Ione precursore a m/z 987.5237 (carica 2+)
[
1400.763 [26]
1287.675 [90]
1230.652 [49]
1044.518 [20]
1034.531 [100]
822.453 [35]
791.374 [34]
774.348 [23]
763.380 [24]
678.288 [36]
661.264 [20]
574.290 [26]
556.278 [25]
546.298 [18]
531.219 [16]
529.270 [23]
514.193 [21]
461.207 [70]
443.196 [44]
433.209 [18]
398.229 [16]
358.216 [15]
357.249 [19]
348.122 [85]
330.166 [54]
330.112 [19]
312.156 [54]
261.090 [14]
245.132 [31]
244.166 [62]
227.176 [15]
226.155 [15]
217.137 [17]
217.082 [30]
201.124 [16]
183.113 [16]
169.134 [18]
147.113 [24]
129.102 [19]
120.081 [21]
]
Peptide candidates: {"ISEMLLGPVPDGFNFLPK": "99%"}
Modified residues: none
Formula: C93H144N20O25S
Calculated monoisotopic mass: 1973.0332 Da
Share of listed intensity explained: 84%
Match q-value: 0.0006
Explained peaks: {"immonium F": 120.081, "y1-H2O+": 129.102, "y1+": 147.113, "b2-H2O+": 183.113, "b2+": 201.124, "internal-SE": 217.082, "internal-ML-CO": 217.137, "y2-H2O+": 226.155, "internal-LL": 227.176, "y2+": 244.166, "internal-ML": 245.132, "internal-EM": 261.090, "b3-H2O+": 312.156, "internal-SEM-H2O": 330.112, "b3+": 330.166, "internal-SEM": 348.122, "y3+": 357.249, "internal-MLL": 358.216, "a4+": 433.209, "b4-H2O+": 443.196, "b4+": 461.207, "internal-PDGFN": 531.219, "a5+": 546.298, "b5-H2O+": 556.278, "b5+": 574.290, "internal-PDGFNF": 678.288, "y7+": 822.453, "y9+": 1034.531, "y11+": 1230.652, "y12+": 1287.675, "y13+": 1400.763}

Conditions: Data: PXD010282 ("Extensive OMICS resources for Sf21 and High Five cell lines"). Organisms in this study: Spodoptera frugiperda and Trichoplusia ni. Conditions of this sample: strain: Sf21; material: cells; extract: tryptic peptides, high pH reversed-phase prefractionated; method: MaxQuant Andromeda peak list, HCD FTMS. The protease used was trypsin. Multiply charged fragments may be listed at their singly charged m/z, since the data were charge-deconvoluted.